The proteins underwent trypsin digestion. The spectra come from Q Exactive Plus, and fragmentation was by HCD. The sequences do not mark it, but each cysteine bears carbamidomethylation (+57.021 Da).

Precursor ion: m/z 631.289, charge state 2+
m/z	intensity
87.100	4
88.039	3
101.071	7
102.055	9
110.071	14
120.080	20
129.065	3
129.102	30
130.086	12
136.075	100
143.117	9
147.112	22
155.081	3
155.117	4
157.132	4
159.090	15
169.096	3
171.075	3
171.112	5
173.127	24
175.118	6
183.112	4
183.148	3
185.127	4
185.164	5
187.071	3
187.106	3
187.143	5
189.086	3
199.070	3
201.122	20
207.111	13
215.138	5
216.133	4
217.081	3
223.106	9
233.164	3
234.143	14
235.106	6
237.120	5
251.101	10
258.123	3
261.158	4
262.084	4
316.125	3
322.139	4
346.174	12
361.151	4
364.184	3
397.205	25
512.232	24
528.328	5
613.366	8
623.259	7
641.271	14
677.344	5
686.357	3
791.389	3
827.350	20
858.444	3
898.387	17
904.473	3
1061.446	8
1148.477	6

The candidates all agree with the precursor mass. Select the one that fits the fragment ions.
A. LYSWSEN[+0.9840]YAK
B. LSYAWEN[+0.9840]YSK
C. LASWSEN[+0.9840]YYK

B, that is, LSYAWEN[+0.9840]YSK. Per candidate, the matched b and y ions number 4 for A, 11 for B and 3 for C.

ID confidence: 99%
Ions assigned: {"102.055": "Imm-E", "129.102": "y1-H2O", "130.086": "y1-NH3", "136.075": "Imm-Y", "147.112": "y1", "159.090": "Imm-W", "173.127": "a2", "183.112": "b2-H2O", "201.122": "b2", "207.111": "internal YA-CO", "216.133": "y2-H2O", "223.106": "internal SY-CO", "234.143": "y2", "235.106": "internal YA", "251.101": "internal SY", "258.123": "internal AW", "316.125": "internal WE", "322.139": "internal SYA", "346.174": "b3-H2O", "364.184": "b3", "397.205": "y3", "512.232": "y4", "623.259": "y5-H2O", "641.271": "y5", "827.350": "y6", "898.387": "y7", "1061.446": "y8", "1148.477": "y9"}